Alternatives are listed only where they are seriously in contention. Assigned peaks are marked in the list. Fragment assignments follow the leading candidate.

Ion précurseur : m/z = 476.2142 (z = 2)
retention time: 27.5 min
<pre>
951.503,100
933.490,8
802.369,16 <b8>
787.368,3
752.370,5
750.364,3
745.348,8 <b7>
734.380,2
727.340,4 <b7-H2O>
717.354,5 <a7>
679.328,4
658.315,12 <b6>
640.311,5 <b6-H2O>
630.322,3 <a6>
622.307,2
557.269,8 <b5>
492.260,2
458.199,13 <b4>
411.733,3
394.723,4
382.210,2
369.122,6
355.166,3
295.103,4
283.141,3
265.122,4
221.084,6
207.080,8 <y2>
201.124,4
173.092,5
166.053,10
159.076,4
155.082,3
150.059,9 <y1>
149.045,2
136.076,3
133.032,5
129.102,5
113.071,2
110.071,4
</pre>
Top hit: REGDVTSGM (99%)
Modifications: none; Molecular formula: C36H62N12O16S; Explained intensity: 30%; Bond coverage: 5 of 8; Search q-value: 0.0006; Source protein: Zinc finger RNA-binding protein (ZFR, Q96KR1); Position in protein: 878-886; Precursor neutral mass: 950.414 Da

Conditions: Source organism: Homo sapiens. Sample conditions: material: primary tumor tissue (large intestine); clinical group: colorectal adenocarcinoma; extract: HLA class I peptides (W6/32 immunoprecipitation). The peptides were measured without protease digestion. The instrument was Orbitrap Ascend.